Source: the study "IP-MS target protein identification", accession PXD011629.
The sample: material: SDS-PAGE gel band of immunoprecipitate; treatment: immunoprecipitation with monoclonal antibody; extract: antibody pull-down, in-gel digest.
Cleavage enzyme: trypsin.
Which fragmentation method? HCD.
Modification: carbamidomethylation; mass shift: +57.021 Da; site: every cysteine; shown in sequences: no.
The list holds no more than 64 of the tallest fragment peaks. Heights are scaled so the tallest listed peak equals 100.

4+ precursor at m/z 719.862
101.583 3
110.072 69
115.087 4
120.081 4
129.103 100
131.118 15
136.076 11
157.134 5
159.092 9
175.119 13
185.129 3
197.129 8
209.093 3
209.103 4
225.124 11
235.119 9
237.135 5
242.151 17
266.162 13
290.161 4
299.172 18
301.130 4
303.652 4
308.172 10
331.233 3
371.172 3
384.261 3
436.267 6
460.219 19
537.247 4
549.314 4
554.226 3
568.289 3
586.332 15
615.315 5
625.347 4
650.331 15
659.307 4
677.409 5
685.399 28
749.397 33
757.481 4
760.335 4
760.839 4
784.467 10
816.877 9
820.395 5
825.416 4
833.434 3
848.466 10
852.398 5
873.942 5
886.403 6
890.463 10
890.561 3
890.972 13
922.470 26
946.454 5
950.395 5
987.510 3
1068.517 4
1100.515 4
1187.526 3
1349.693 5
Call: LQGLHKPVYHALSDCGDHVVIM(ox)NTR
Estimated confidence: secure, 99%
Elemental formula: C124H198N38O37S2 | Calculated monoisotopic mass: 2875.4222 Da | Bond coverage: 14 of 24 | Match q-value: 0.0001 | From protein: Large ribosomal subunit protein uL13m (MRPL13, Q9BYD1) | Position in protein: 39-63 | Organism: Homo sapiens | Order not shown by the fragments: L1-Q2, L4-H5, P7-H10, S13-D14, C15-D17, M22-T24
Peak identities: 110.072 -> immonium H | 136.076 -> immonium Y | 175.119 -> y(1) | 225.124 -> b(2)-NH3 | 242.151 -> b(2) | 299.172 -> b(3) | 308.172 -> int. GLH | 436.267 -> int. GLHK | 537.247 -> y(4) | 549.314 -> b(5) | 568.289 -> int. PVYHA | 586.332 -> y(5)-CH4SO | 650.331 -> y(5) | 659.307 -> y(11)^2 | 677.409 -> b(6) | 685.399 -> y(6)-CH4SO | 749.397 -> y(6) | 760.335 -> y(13)^2 | 760.839 -> y(13)^2 M+1 | 784.467 -> y(7)-CH4SO | 816.877 -> y(14)^2 | 820.395 -> y(15)-CH4SO^2 | 848.466 -> y(7) | 852.398 -> y(15)^2 | 946.454 -> b(17)^2 | 1068.517 -> y(19)-CH4SO^2 | 1100.515 -> y(19)^2